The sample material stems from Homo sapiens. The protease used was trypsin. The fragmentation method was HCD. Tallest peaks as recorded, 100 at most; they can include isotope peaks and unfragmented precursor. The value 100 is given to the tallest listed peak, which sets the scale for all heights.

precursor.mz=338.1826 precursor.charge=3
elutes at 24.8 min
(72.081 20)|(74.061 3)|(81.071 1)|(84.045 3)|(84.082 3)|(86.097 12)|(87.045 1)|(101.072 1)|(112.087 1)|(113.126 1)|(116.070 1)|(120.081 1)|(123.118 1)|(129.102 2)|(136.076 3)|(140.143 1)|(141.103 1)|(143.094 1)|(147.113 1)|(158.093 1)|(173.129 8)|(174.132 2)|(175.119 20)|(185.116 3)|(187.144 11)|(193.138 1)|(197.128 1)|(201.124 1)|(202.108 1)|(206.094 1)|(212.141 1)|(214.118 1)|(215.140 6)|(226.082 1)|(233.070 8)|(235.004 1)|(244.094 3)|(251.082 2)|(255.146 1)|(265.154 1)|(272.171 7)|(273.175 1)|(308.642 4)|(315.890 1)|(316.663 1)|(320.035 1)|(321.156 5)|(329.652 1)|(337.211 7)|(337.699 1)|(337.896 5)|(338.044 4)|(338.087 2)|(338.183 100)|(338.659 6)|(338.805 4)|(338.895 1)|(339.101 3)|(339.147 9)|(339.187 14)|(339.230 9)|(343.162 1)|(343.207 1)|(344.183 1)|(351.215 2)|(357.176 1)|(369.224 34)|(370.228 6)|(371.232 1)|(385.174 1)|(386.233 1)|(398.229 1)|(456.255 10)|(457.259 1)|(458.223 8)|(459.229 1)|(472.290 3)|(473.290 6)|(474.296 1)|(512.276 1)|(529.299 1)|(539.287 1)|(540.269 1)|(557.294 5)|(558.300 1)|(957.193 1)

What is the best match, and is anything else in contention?
TLENVSPPR
Confidence: firm, 99%

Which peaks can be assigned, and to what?
72.081 → immonium V
74.061 → a1
84.045 → immonium E-H2O
86.097 → immonium L/I
112.087 → immonium R-NH3
158.093 → y1-NH3
175.119 → y1
185.116 → y3²⁺
187.144 → a2
197.128 → b2-H2O
214.118 → int. NV
215.140 → b2
226.082 → int. EN-H2O
244.094 → int. EN
255.146 → y2-NH3
272.171 → y2
273.175 → y2+i
338.183 → parent³⁺
343.162 → int. ENV
344.183 → b3
351.215 → y3-H2O
357.176 → int. LEN
369.224 → y3
370.228 → y3+i
371.232 → y3+2i
456.255 → y4
457.259 → y4+i
458.223 → b4
459.229 → b4+i
529.299 → a5
539.287 → b5-H2O
540.269 → b5-NH3
557.294 → b5
558.300 → b5+i

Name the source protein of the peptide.
Fibronectin (FN1, P02751), residues 1901 to 1909.